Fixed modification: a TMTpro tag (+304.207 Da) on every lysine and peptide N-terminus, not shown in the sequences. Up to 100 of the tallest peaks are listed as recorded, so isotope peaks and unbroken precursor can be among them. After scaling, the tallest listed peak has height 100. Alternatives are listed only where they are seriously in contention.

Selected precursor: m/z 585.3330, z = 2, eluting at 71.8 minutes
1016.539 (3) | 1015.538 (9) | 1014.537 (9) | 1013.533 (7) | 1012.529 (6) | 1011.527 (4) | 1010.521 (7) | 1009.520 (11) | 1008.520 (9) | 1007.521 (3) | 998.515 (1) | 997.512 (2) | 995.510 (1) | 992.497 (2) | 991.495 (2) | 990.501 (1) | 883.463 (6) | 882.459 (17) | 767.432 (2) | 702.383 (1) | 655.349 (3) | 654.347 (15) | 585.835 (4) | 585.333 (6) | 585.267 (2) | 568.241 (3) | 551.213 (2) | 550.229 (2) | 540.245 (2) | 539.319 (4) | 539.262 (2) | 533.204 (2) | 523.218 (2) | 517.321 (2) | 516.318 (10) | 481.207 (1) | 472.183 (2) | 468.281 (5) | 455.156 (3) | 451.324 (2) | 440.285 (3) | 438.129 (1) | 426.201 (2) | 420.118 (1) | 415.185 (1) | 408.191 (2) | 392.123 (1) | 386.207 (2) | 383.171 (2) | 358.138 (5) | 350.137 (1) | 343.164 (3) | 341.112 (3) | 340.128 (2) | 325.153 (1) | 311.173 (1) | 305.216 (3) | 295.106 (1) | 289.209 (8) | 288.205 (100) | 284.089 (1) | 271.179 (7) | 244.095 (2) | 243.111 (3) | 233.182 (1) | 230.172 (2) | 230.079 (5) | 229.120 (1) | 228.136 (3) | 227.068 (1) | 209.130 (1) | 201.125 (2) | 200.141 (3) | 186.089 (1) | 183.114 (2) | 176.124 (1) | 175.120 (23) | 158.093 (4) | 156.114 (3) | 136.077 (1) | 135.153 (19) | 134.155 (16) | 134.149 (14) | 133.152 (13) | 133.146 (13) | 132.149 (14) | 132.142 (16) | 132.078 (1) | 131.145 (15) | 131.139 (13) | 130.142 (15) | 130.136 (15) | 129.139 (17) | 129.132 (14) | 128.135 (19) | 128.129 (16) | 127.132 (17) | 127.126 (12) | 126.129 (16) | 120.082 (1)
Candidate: YADIDIR
Match confidence: 99%
Also possible: none in contention
Molecular formula: C46[13C]7H85N11[15N]2O16
Monoisotopic mass: 1168.6413 Da
Mass error: +8.7 ppm
Matched intensity: 76%
Backbone bonds with an ion: 6 of 6
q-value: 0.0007
Annotation: 288.21 (y2) | 175.12 (y1) | 135.15 (reporter) | 128.14 (reporter) | 882.46 (b5) | 127.13 (reporter) | 129.14 (reporter) | 134.16 (reporter) | 132.14 (reporter) | 126.13 (reporter) | 128.13 (reporter) | 131.15 (reporter) | 130.14 (reporter) | 654.35 (b3) | 130.14 (reporter) | 132.15 (reporter) | 129.13 (reporter) | 134.15 (reporter) | 133.15 (reporter) | 133.15 (reporter) | 131.14 (reporter) | 127.13 (reporter) | 516.32 (y4) | 289.21 (y2 isotope) | 271.18 (y2-NH3) | 585.33 (prec++) | 883.46 (b5 isotope) | 468.28 (b1) | 158.09 (y1-NH3) | 585.84 (prec++ isotope) | 539.32 (b2) | 655.35 (b3 isotope) | 440.29 (a1) | 305.22 (cleaved tag) | 201.13 (int(DI-CO)) | 517.32 (y4 isotope) | 767.43 (b4) | 386.21 (y3-NH3) | 136.08 (immonium Y) | 229.12 (int(DI)) | 415.19 (int(ADID)) | 702.38 (y6) | 176.12 (y1 isotope)

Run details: The sample comes from Mus musculus. Recorded for this sample: run type: fraction series; material: cerebellum; fraction: 54. Digestion protease: trypsin. MS/MS on Orbitrap Exploris 480, fragmentation by HCD.